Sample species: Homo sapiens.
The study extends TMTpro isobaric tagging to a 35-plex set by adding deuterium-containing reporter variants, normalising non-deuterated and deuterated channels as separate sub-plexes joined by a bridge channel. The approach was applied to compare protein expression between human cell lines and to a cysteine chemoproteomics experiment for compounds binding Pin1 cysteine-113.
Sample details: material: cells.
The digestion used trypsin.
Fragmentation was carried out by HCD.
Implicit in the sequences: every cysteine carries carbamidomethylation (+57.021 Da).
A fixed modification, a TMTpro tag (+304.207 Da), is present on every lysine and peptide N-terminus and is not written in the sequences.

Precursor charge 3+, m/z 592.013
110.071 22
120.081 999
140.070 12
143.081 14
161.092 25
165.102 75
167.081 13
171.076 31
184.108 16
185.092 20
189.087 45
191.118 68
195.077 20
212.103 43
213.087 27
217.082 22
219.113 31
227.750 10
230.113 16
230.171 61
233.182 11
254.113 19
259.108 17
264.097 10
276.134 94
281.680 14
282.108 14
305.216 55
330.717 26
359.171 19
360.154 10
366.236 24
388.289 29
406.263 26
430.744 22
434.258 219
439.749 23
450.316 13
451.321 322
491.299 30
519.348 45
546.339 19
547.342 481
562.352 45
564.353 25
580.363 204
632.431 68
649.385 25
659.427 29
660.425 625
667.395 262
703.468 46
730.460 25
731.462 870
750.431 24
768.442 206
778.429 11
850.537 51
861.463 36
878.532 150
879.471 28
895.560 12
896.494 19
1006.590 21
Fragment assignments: y1 451.321; y2 580.363; y3 667.395; y4 768.442; y5 896.494; b1 434.258; b2 547.342; b3 660.425; b4 731.462; b5 878.532; b6 1006.590; y2-18 562.352; y2-18^2+ 281.680; y3-18 649.385; y4-18 750.431; y5-17 879.471; y5-18^2+ 439.749; a1 406.263; a2 519.348; a3 632.431; a4 703.468; a5 850.537; internal-TS-28 161.092; internal-TS-18 171.076; internal-TS 189.087; internal-AF-28 191.118; internal-QT-18 212.103; internal-SE 217.082; internal-AF 219.113; internal-QT 230.113; internal-FQ 276.134; imm. F 120.081; whole tag 305.216
Peptide call: ELLAFQTSEK, 99%
Modified residues: only the fixed ones; Molecular formula: C68[13C]14H134N14[15N]4O24; Calculated mass: 1773.0169 Da; Bonds covered: 9 of 9; Precursor neutral mass: 1773.017 Da; Order taken from the database: none